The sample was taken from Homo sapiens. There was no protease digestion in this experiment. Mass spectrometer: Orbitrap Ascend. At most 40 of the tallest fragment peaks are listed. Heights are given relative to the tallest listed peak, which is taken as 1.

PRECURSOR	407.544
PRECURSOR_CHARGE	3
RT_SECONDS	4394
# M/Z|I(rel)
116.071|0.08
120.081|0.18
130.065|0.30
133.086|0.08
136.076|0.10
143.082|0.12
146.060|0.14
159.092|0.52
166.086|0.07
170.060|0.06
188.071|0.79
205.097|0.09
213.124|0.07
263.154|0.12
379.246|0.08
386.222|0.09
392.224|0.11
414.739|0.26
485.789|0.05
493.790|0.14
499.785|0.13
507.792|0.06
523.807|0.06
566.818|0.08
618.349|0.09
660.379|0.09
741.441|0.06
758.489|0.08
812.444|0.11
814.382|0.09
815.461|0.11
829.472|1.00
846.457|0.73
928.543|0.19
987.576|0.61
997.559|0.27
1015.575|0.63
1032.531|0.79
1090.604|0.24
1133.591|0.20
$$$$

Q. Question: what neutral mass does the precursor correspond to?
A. The neutral mass is 1219.610 Da, from (m/z − 1.00728) × 3.

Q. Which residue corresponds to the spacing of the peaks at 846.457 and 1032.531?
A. The two peaks differ by 186.074; this matches tryptophan (W), residue mass 186.079.

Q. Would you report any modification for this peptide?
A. No, nothing to report.

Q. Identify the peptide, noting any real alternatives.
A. STWIDRTRW, 98%

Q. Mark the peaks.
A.
159.092 imm. W
205.097 y1
618.349 y4
846.457 y6
1032.531 y7
1133.591 y8

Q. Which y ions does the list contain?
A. y1, y4, y6, y7 and y8.

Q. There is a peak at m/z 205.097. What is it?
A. The signal at m/z 205.097 is annotated y1: the last residue (W), charge 1+.